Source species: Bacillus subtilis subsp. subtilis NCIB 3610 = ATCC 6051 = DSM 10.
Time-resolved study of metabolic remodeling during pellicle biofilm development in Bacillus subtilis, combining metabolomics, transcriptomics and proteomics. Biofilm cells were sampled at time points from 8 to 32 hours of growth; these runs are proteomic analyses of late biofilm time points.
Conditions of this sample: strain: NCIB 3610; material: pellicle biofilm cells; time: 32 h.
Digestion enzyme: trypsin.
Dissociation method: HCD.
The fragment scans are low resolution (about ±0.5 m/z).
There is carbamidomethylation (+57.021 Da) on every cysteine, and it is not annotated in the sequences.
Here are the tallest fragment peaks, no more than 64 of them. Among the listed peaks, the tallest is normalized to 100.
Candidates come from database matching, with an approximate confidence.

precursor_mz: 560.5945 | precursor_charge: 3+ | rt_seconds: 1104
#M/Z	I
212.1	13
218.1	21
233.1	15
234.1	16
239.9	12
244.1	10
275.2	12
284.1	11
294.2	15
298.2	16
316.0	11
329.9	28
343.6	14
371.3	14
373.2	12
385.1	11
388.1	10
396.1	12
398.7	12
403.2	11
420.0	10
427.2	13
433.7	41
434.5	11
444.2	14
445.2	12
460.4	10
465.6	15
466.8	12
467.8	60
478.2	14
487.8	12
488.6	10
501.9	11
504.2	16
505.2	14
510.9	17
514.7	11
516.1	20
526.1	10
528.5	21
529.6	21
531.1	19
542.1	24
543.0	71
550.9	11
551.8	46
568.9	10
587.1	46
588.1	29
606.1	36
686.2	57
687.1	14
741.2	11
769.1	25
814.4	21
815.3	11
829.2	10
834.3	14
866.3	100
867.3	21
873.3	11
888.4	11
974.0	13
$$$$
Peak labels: {"234.1": "y_2 +SK", "420.0": "y_4 +DA", "275.2": "y_5^2+ +E", "606.1": "y_6 +G", "769.1": "y_7 +Y", "385.1": "y_7^2+", "866.3": "y_8 +P", "433.7": "y_8^2+", "427.2": "b_4", "587.1": "b_5 +C", "294.2": "b_5^2+", "686.2": "b_6 +V", "343.6": "b_6^2+", "814.4": "b_7 +Q", "531.1": "y_5-H2O", "687.1": "b_6 M+1", "815.3": "b_7 M+1", "867.3": "y_8 M+1"}
Best hit: KPNSCVQPYGEDASK (very strong, 99%)
Mods: only the fixed ones; Calculated mass: 1678.7621 Da; Precursor mass error: -0.2 ppm; Share of listed intensity explained: 38%; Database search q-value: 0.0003; Residues the ladder does not order: K1-S4, D12-A13, S14-K15